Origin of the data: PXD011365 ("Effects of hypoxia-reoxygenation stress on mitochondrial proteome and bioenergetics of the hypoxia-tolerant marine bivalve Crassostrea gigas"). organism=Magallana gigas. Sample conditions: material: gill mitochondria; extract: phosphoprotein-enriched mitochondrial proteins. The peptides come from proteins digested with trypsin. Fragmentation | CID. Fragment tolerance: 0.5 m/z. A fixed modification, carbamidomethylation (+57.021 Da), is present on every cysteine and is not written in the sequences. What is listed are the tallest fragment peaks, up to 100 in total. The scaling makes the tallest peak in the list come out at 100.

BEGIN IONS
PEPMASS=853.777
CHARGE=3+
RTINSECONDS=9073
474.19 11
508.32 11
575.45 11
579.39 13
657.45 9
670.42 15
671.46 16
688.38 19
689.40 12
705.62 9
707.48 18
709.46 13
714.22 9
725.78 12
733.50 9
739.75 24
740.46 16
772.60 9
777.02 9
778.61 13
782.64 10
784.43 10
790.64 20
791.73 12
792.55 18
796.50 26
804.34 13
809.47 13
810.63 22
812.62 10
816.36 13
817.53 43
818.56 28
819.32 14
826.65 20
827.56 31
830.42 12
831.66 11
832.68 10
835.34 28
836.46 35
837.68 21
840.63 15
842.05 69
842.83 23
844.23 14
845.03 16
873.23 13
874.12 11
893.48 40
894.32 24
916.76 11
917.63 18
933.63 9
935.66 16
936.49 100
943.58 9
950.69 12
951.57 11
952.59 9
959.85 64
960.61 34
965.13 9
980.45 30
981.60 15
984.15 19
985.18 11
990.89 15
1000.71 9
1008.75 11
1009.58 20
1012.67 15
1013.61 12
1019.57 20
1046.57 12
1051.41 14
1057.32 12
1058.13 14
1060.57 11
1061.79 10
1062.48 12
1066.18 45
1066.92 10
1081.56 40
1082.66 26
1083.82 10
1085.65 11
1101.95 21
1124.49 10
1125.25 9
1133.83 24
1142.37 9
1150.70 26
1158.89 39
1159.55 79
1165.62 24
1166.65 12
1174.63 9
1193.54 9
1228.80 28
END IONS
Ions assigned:
817.53 → y7+
1081.56 → y9+ +TY
705.62 → y12++ +SQI
984.15 → y17++
1019.57 → y18++ +A
980.45 → b9+
1051.41 → b10+ +A
790.64 → y14++ or b15++
818.56 → y7+ isotope
981.60 → b9+ isotope
1082.66 → y9+ isotope
Candidate: SYTAVACNLAVSQITYPFVLVSR
Confidence in the match: fairly confident
Elemental formula: C116H183N29O34S | Calculated mass: 2558.3203 Da | Matched intensity: 14% | Bond coverage: 7 of 22 | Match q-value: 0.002 | Precursor neutral mass: 2558.309 Da | Order taken from the database: S1-V5, C7-L9, S12-I14, T15-Y16, P17-R23